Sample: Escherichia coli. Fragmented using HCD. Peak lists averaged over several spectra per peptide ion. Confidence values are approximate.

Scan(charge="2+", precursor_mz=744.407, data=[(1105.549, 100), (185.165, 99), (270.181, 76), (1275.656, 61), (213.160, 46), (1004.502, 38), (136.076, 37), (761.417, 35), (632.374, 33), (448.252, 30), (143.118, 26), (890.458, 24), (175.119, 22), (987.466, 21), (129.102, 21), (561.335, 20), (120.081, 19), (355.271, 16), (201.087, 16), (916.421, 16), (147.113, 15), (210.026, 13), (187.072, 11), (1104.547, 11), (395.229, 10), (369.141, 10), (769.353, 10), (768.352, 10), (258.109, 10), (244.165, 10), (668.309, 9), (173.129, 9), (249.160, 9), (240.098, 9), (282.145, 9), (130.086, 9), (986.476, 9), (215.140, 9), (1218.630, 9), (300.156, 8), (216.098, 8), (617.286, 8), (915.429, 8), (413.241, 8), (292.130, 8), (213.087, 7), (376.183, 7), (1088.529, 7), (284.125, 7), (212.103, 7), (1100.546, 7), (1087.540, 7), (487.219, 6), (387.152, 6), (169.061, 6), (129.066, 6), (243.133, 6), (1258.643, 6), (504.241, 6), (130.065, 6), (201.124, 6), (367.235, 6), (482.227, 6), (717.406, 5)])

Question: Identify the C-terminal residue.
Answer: Arginine, i.e. R.

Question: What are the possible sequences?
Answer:
#1 VIGITNEEAIST(me)AR [99%]

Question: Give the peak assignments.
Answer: y1 175.119; y4 448.252; y5 561.335; y6 632.374; y7 761.417; y8 890.458; y9 1004.502; y10 1105.549; y11 1218.630; y12 1275.656; b2 213.160; b3 270.181; y10-H2O 1087.540; y10-NH3 1088.529; a2 185.165; int(IS-CO) 173.129; int(EA) 201.087; int(IS) 201.124; int(IT) 215.140; int(TN) 216.098

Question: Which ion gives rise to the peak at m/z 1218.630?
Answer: The ion y11 accounts for m/z 1218.630: the last 11 residues (ITNEEAISTAR), charge 1+.